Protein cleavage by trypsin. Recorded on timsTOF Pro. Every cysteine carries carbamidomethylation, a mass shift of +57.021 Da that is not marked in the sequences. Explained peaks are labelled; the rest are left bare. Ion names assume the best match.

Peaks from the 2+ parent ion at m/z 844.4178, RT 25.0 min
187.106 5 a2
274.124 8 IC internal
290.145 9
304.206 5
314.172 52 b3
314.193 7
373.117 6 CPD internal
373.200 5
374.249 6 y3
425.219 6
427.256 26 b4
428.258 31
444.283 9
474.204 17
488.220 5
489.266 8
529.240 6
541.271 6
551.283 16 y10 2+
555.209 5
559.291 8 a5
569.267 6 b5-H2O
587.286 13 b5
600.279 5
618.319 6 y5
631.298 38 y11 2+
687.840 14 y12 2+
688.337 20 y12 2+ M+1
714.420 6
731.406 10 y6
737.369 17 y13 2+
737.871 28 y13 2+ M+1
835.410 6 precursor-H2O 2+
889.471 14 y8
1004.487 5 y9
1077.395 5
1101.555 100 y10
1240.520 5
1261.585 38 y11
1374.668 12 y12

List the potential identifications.
DVVICPDASLEDARK, 99%

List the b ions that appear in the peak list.
b3, b4 and b5.

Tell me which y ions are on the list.
y3, y5, y6, y8, y9, y10, y11, y12 and y13.

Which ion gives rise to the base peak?
It is y10 at m/z 1101.555: the last 10 residues (PDASLEDARK), charge 1+.